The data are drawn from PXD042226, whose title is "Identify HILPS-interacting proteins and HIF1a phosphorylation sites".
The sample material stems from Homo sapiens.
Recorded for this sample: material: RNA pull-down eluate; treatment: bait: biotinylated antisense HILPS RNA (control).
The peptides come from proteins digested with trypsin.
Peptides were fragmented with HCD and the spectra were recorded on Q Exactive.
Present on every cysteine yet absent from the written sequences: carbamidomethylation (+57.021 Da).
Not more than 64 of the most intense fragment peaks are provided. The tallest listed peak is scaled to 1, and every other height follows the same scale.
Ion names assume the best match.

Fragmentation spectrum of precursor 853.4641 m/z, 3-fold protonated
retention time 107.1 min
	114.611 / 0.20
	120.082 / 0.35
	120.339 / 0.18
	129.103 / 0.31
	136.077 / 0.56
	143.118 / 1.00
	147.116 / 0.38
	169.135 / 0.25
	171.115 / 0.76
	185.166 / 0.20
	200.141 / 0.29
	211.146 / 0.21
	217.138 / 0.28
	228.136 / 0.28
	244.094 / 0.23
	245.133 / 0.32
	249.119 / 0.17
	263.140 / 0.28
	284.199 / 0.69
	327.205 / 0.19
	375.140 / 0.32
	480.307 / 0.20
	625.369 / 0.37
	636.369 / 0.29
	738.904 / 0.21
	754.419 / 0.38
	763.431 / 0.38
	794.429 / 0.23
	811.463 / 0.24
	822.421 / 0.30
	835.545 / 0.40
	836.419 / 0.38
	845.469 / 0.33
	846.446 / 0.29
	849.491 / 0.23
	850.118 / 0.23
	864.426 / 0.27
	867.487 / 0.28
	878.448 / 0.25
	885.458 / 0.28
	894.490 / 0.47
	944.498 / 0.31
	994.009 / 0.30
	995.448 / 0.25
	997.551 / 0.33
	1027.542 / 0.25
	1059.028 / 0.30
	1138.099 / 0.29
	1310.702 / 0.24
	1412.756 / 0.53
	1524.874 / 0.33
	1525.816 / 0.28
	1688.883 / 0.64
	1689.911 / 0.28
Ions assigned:
mz,ion
143.118,a2
171.115,b2
284.199,b3
1688.883,y14
136.077,immonium Y
1412.756,y12
894.490,y15++
836.419,y14-NH3++
147.116,y1
754.419,y6
763.431,y13++
625.369,y5
129.103,y1-H2O
1138.099,y19++
1525.816,y13
885.458,y15-H2O++
867.487,y7
849.491,y7-H2O
327.205,int. NIV
Possible sequences: {"AVLMENIVYLTN[Deamidated]SLELEHIEVK": 0.65, "other": 0.35}
Precursor neutral mass: 2557.370 Da